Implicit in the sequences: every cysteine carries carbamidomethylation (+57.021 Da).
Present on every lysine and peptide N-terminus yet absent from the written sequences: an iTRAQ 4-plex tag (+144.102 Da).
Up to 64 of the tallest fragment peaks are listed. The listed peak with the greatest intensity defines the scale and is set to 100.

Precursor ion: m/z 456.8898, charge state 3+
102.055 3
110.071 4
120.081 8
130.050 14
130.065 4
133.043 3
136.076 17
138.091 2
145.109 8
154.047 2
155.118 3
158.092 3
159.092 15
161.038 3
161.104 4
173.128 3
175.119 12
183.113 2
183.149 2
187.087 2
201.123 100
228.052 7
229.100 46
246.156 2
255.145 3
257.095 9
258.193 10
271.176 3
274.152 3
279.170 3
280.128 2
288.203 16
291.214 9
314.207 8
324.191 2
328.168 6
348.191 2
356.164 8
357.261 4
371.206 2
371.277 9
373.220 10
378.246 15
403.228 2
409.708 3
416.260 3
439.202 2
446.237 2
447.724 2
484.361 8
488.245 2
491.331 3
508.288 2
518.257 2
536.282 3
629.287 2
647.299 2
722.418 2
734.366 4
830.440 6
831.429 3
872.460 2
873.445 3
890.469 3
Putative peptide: LDYWEDDLR
Confidence: 99%
Other contenders: n/a
PTMs: only the fixed ones
Chemical formula: C59[13C]3H89N14[15N]O20
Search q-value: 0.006
Explained peaks: 102.055 -> imm. E, 136.076 -> imm. Y, 145.109 -> whole tag, 158.092 -> y(1)-NH3, 159.092 -> imm. W, 175.119 -> y(1), 258.193 -> b(1), 271.176 -> y(2)-NH3, 288.203 -> y(2), 373.220 -> b(2), 403.228 -> y(3), 508.288 -> a(3), 518.257 -> y(4), 536.282 -> b(3), 629.287 -> y(5)-H2O, 647.299 -> y(5)

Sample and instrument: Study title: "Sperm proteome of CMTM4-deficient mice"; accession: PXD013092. The sample material stems from Mus musculus. Recorded for this sample: material: sperm; itraq mix: Cmtm4 knockout and wild type. The peptides result from digestion with trypsin. Note that the instrument was Q Exactive.